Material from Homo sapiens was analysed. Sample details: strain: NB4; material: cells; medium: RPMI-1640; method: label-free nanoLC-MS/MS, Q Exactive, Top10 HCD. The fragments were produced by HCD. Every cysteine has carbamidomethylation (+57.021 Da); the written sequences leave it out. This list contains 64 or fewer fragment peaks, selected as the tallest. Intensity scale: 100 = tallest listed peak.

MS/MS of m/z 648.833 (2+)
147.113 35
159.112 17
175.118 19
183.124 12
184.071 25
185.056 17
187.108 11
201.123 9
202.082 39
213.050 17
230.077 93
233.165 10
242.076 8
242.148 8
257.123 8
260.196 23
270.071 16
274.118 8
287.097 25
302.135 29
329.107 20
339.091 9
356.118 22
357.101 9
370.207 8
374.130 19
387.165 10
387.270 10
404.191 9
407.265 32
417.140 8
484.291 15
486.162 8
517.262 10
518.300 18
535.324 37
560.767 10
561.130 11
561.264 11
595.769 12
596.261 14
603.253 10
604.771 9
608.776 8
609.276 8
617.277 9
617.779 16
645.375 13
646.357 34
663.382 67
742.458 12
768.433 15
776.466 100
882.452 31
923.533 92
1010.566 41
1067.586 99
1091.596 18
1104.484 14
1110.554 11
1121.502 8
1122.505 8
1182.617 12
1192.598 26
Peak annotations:
147.113	y(1)+ +K
260.196	y(2)+ +L
407.265	y(3)+ +F
535.324	y(4)+ +Q
663.382	y(5)+ +Q
776.466	y(6)+ +L
923.533	y(7)+ +F
1010.566	y(8)+ +S
1067.586	y(9)+ +G
1182.617	y(10)+ +D
230.077	b(2)+ +ND
287.097	b(3)+ +G
374.130	b(4)+ +S
518.300	y(4)-NH3+
646.357	y(5)-NH3+
213.050	b(2)-NH3+
270.071	b(3)-NH3+
356.118	b(4)-H2O+
357.101	b(4)-NH3+
202.082	a(2)+
242.148	internal LQ
257.123	internal QQ
370.207	internal LQQ
404.191	internal QQF
Top candidate: NDGSFLQQFLK
Estimated probability: 99%
Modified residues: none
Molecular formula: C59H89N15O18
Species: Homo sapiens
Precursor neutral mass: 1295.651 Da
Order not shown by the fragments: none